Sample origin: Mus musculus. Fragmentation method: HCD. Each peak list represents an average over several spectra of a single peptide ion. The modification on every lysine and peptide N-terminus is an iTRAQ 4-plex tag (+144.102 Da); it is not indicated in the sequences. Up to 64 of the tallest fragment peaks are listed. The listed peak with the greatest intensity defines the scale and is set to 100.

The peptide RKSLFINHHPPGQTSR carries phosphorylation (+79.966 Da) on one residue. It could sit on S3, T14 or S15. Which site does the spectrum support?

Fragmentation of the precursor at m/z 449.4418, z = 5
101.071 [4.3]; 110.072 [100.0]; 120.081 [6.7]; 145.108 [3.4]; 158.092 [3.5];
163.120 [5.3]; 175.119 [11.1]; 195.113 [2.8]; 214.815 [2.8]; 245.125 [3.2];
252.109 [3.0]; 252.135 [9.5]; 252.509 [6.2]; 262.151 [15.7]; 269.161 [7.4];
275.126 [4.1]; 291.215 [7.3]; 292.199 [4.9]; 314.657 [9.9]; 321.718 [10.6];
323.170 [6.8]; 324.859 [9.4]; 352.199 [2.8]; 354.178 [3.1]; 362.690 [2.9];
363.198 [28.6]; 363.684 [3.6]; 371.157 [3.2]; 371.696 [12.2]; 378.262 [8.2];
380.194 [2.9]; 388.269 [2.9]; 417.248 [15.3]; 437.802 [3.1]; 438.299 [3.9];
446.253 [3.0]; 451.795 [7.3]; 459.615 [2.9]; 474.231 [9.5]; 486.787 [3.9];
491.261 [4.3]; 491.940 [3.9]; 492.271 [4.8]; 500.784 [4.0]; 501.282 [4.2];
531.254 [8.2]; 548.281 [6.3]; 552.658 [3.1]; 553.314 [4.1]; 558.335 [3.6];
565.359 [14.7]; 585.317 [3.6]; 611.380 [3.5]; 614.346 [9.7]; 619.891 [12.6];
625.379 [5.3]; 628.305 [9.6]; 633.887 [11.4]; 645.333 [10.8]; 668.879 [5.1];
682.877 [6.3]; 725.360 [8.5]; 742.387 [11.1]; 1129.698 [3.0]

When tested against y3 at 363.198, y7++ at 371.696 and y7 at 742.387, the placement at S3 holds and the placement at T14 does not. Compatible with y2 at 262.151, y3 at 363.198 and y7++ at 371.696: S3. Not compatible: S15. The site is S3: RKS[Phospho]LFINHHPPGQTSR.

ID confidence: very strong, 99%
What each peak is:
y1 175.119
y2 262.151
y3 363.198
y4 491.261
y5 548.281
y6 645.333
y6++ 323.170
y7 742.387
y7++ 371.696
b5++ 500.784
b7++ 614.346
b8++ 682.877
y1-NH3 158.092
y2-NH3 245.125
y4-NH3 474.231
y5-NH3 531.254
y6-NH3 628.305
y6-NH3++ 314.657
y7-NH3 725.360
y7-H2O++ 362.690
b3-H3PO4++ 321.718
b4-H3PO4++ 378.262
b5-H3PO4++ 451.795
b5-NH3++ 492.271
b7-H3PO4 1129.698
b7-H3PO4++ 565.359
b8-H3PO4++ 633.887
int. PP 195.113
int. NH 252.109
int. PPG 252.135
int. HH 275.126
int. PPGQ 380.194
imm. Q 101.071
imm. H 110.072
imm. F 120.081
whole tag 145.108
b5++ isotope 501.282